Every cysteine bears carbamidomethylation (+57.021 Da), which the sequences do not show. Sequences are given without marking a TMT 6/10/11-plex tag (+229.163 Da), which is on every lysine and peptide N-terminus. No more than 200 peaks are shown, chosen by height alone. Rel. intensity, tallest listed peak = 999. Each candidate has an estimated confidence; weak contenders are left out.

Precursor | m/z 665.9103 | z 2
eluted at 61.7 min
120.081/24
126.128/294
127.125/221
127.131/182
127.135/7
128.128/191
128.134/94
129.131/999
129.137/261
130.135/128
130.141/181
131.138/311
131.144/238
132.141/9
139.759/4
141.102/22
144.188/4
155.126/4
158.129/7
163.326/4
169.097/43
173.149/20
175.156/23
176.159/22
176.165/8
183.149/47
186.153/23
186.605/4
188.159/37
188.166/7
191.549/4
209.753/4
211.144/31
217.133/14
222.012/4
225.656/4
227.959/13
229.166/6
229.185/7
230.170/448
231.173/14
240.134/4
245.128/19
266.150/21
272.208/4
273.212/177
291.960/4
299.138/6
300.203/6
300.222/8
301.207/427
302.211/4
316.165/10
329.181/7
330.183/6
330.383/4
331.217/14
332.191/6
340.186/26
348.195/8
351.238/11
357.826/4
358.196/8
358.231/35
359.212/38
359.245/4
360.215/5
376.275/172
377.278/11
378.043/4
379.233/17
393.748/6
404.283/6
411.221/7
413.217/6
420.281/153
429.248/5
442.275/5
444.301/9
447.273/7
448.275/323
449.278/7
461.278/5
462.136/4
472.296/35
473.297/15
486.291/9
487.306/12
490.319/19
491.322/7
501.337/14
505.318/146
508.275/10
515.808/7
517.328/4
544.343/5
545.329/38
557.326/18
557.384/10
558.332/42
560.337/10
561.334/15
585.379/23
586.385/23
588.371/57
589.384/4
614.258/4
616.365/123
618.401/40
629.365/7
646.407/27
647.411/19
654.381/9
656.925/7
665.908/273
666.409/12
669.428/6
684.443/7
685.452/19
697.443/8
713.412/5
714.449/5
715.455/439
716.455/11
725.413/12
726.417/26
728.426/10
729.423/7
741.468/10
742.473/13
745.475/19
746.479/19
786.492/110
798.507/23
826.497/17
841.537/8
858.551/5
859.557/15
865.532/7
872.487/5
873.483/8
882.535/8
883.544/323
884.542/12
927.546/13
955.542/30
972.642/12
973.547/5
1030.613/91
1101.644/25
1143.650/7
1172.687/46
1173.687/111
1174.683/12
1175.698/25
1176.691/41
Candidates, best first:
- AFPAPIEK: confident, 99%
Modifications: only the fixed ones
Chemical formula: C58[13C]8H105N11[15N]2O15
Calculated monoisotopic mass: 1329.8062 Da
Precursor error: -0.1 ppm
Share of listed intensity explained: 85%
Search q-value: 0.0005
Cleavage: one end was not made by the enzyme
Order taken from the database: none
Ion assignments: reporter at 129.131, tag ion at 230.170, y4 at 715.455, b1 at 301.207, b2 at 448.275, y6 at 883.544, reporter at 131.138, reporter at 126.128, prec²⁺ at 665.908, reporter at 129.137, reporter at 131.144, reporter at 127.125, reporter at 128.128, reporter at 127.131, reporter at 130.141, a1 at 273.212, y1 at 376.275, a2 at 420.281, y2 at 505.318, reporter at 130.135, b4 at 616.365, y5 at 786.492, reporter at 128.134, y7 at 1030.613, a4 at 588.371, internal PI-CO at 183.149, internal PA at 169.097, y3 at 618.401, b3 at 545.329, y4²⁺ at 358.231, internal PI at 211.144, b7 at 955.542, internal PIE at 340.186, F immonium at 120.081, a6 at 798.507, internal PA-CO at 141.102, internal PAP at 266.150, internal FP at 245.128, b6 at 826.497, internal PAPI at 379.233, internal FP-CO at 217.133, tag ion+i at 231.173, a7 at 927.546, y2-H2O at 487.306, prec²⁺+i at 666.409, y6+i at 884.542, y4+i at 716.455, y1+i at 377.278, internal PAPIE at 508.275, internal FPA at 316.165, reporter+i at 132.141, y4-H2O at 697.443, internal APIE at 411.221, reporter at 127.135, y7²⁺ at 515.808, y6-H2O at 865.532, b2+i at 449.278, y5²⁺ at 393.748, internal FPAP at 413.217, b5 at 713.412, y6²⁺ at 442.275, b1+i at 302.211, a3 at 517.328, y1-NH3 at 359.245

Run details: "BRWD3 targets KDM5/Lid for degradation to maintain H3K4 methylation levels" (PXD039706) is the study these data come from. The sample analysed here came from Drosophila melanogaster. Experimental condition: material: embryos; time: 18-24 h after egg laying; extract: anti-HA immunoprecipitation; mixed conditions: BRWD3-HA IP and Oregon-R control IP, 3 replicates each. Proteolysis was carried out with trypsin. Run on Orbitrap Fusion, fragmented with HCD.